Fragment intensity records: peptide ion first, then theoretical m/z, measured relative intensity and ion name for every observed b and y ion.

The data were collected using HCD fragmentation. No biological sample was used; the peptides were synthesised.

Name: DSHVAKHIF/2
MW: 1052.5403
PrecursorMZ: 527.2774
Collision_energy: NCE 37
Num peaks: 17
166.086 16 y(1)
203.066 4 b(2)
279.170 25 y(2)
340.125 100 b(3)
388.196 26 b(7)^2
416.229 30 y(3)
426.248 17 y(7)^2
439.194 46 b(4)
444.738 17 b(8)^2
469.764 7 y(8)^2
510.231 27 b(5)
544.324 5 y(4)
615.361 14 y(5)
638.326 11 b(6)
714.430 13 y(6)
775.385 4 b(7)
851.489 1 y(7)

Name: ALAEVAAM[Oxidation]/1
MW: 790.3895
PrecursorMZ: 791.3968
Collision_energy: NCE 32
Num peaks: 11
166.053 62 y(1)
185.128 37 b(2)
237.090 69 y(2)
256.166 56 b(3)
308.127 53 y(3)
385.208 100 b(4)
407.196 23 y(4)
484.277 53 b(5)
555.314 32 b(6)
607.276 5 y(6)
626.351 5 b(7)

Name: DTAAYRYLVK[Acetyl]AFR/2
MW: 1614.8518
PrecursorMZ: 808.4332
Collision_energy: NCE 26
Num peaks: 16
175.119 9 y(1)
288.119 1 b(3)
322.187 5 y(2)
359.156 1 b(4)
393.224 1 y(3)
563.330 1 y(4)
612.325 1 b(10)^2
662.398 2 y(5)
678.321 2 b(6)
700.396 2 y(11)^2
750.920 100 y(12)^2
775.482 4 y(6)
938.546 5 y(7)
1053.536 5 b(9)
1294.679 4 b(11)
1441.747 6 b(12)

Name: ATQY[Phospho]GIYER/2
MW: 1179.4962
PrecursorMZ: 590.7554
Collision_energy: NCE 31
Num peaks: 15
173.092 14 b(2)
175.119 26 y(1)
301.151 3 b(3)
304.162 26 y(2)
467.225 93 y(3)
504.713 23 y(7)^2
544.180 4 b(4)
555.237 19 y(8)^2
580.309 14 y(4)
601.202 2 b(5)
637.330 87 y(5)
714.286 1 b(6)
880.360 100 y(6)
1008.419 13 y(7)
1109.466 2 y(8)

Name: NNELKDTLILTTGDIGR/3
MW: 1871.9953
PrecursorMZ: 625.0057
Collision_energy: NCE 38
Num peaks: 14
175.119 16 y(1)
232.140 6 y(2)
345.224 76 y(3)
460.251 11 y(4)
517.273 51 y(5)
599.315 4 b(5)
618.321 60 y(6)
714.342 5 b(6)
719.368 100 y(7)
832.452 65 y(8)
928.473 21 b(8)
945.536 16 y(9)
1041.557 8 b(9)
1274.695 3 y(12)

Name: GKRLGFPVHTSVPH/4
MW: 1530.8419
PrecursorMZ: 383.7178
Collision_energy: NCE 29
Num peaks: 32
156.077 62 y(1)
171.616 4 b(3)^2
186.124 2 b(2)
228.158 2 b(4)^2
253.130 100 y(2)
256.669 4 b(5)^2
270.642 4 y(5)^2
291.824 5 y(8)^3
330.203 23 b(6)^2
331.531 11 b(9)^3
339.172 29 y(6)^2
342.225 7 b(3)
352.198 8 y(3)
378.729 53 b(7)^2
388.706 5 y(7)^2
394.224 3 b(11)^3
427.247 2 b(12)^3
428.264 18 b(8)^2
437.233 26 y(8)^2
439.230 14 y(4)
449.582 7 y(12)^3
455.309 4 b(4)
492.281 2 y(13)^3
496.793 13 b(9)^2
510.767 2 y(9)^2
512.330 11 b(5)
540.278 14 y(5)
547.317 4 b(10)^2
590.833 5 b(11)^2
640.367 4 b(12)^2
677.337 5 y(6)
855.520 7 b(8)

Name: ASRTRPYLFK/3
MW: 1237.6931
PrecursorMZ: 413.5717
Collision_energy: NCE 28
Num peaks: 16
147.113 24 y(1)
159.076 1 b(2)
286.667 9 b(5)^2
294.181 7 y(2)
315.178 2 b(3)
334.194 2 y(5)^2
407.265 2 y(3)
416.225 3 b(4)
416.725 33 b(7)^2
462.769 3 y(7)^2
473.267 77 b(8)^2
546.801 100 b(9)^2
570.329 1 y(4)
572.326 2 b(5)
667.381 5 y(5)
945.526 4 b(8)

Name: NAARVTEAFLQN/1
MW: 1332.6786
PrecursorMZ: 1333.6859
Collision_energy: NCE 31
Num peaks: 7
413.226 13 b(4)
512.294 12 b(5)
742.384 50 b(7)
813.421 12 b(8)
960.490 12 b(9)
1201.632 57 b(11)
1219.643 100 y(11)